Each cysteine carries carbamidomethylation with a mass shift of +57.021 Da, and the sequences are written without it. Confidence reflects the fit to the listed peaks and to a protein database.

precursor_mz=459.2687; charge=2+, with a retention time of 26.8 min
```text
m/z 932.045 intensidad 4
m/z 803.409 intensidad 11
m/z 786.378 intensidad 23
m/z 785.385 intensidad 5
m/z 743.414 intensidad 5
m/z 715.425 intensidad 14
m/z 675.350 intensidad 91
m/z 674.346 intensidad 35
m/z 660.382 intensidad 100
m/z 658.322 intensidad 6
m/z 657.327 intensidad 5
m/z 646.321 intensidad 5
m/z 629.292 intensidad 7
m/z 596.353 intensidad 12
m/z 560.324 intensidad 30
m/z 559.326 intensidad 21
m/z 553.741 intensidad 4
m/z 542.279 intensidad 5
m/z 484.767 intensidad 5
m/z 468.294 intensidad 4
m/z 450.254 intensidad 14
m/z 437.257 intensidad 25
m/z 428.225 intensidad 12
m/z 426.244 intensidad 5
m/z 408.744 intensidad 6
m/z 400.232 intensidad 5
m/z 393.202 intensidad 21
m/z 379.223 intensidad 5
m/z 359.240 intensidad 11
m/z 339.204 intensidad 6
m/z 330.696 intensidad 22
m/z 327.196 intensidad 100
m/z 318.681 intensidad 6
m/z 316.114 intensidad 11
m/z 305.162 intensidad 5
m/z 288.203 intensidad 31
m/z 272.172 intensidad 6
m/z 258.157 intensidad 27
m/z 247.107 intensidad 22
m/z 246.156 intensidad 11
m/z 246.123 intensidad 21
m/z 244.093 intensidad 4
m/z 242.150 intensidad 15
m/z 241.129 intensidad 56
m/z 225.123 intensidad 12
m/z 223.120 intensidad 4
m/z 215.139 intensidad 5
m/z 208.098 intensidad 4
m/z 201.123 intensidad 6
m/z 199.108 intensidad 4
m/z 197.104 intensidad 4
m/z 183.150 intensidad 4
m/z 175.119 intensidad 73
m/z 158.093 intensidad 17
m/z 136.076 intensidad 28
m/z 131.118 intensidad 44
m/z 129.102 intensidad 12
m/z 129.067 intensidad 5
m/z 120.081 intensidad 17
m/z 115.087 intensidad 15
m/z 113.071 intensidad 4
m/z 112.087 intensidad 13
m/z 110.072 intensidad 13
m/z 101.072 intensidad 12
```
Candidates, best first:
1. TRPLQFR: very likely
Elemental formula: C41H68N14O10; Calculated mass: 916.5243 Da; Intensity explained: 36%; Backbone bonds with an ion: 5 of 6; Source protein: Aldehyde dehydrogenase, dimeric NADP-preferring (ALDH3A1, P30838); Residues: 20-26; Protein's organism: Homo sapiens
Ion assignments:
```text
m/z 932.045 intensidad 4 "unassigned"
m/z 803.409 intensidad 11 "unassigned"
m/z 786.378 intensidad 23 "unassigned"
m/z 785.385 intensidad 5 "unassigned"
m/z 743.414 intensidad 5 "b(6)"
m/z 715.425 intensidad 14 "a(6)"
m/z 675.350 intensidad 91 "unassigned"
m/z 674.346 intensidad 35 "unassigned"
m/z 660.382 intensidad 100 "y(5)"
m/z 658.322 intensidad 6 "unassigned"
m/z 657.327 intensidad 5 "unassigned"
m/z 646.321 intensidad 5 "unassigned"
m/z 629.292 intensidad 7 "unassigned"
m/z 596.353 intensidad 12 "b(5)"
m/z 560.324 intensidad 30 "unassigned"
m/z 559.326 intensidad 21 "unassigned"
m/z 553.741 intensidad 4 "unassigned"
m/z 542.279 intensidad 5 "unassigned"
m/z 484.767 intensidad 5 "unassigned"
m/z 468.294 intensidad 4 "b(4)"
m/z 450.254 intensidad 14 "y(3)"
m/z 437.257 intensidad 25 "unassigned"
m/z 428.225 intensidad 12 "unassigned"
m/z 426.244 intensidad 5 "unassigned"
m/z 408.744 intensidad 6 "y(6)²⁺"
m/z 400.232 intensidad 5 "y(6)-NH3²⁺"
m/z 393.202 intensidad 21 "unassigned"
m/z 379.223 intensidad 5 "unassigned"
m/z 359.240 intensidad 11 "unassigned"
m/z 339.204 intensidad 6 "int(PLQ)"
m/z 330.696 intensidad 22 "y(5)²⁺"
m/z 327.196 intensidad 100 "unassigned"
m/z 318.681 intensidad 6 "unassigned"
m/z 316.114 intensidad 11 "unassigned"
m/z 305.162 intensidad 5 "y(2)-NH3"
m/z 288.203 intensidad 31 "unassigned"
m/z 272.172 intensidad 6 "unassigned"
m/z 258.157 intensidad 27 "b(2)"
m/z 247.107 intensidad 22 "unassigned"
m/z 246.156 intensidad 11 "unassigned"
m/z 246.123 intensidad 21 "unassigned"
m/z 244.093 intensidad 4 "unassigned"
m/z 242.150 intensidad 15 "unassigned"
m/z 241.129 intensidad 56 "b(2)-NH3"
m/z 225.123 intensidad 12 "unassigned"
m/z 223.120 intensidad 4 "unassigned"
m/z 215.139 intensidad 5 "unassigned"
m/z 208.098 intensidad 4 "unassigned"
m/z 201.123 intensidad 6 "unassigned"
m/z 199.108 intensidad 4 "unassigned"
m/z 197.104 intensidad 4 "unassigned"
m/z 183.150 intensidad 4 "unassigned"
m/z 175.119 intensidad 73 "y(1)"
m/z 158.093 intensidad 17 "y(1)-NH3"
m/z 136.076 intensidad 28 "unassigned"
m/z 131.118 intensidad 44 "unassigned"
m/z 129.102 intensidad 12 "unassigned"
m/z 129.067 intensidad 5 "unassigned"
m/z 120.081 intensidad 17 "F immonium"
m/z 115.087 intensidad 15 "unassigned"
m/z 113.071 intensidad 4 "unassigned"
m/z 112.087 intensidad 13 "R-NH3 immonium"
m/z 110.072 intensidad 13 "unassigned"
m/z 101.072 intensidad 12 "Q immonium"
```

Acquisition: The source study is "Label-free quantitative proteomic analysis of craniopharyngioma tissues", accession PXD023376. Sample: Homo sapiens. The sample: material: tumor tissue; clinical group: adamantinomatous craniopharyngioma. Cleavage enzyme: trypsin. Which instrument and fragmentation? Q Exactive Plus and HCD.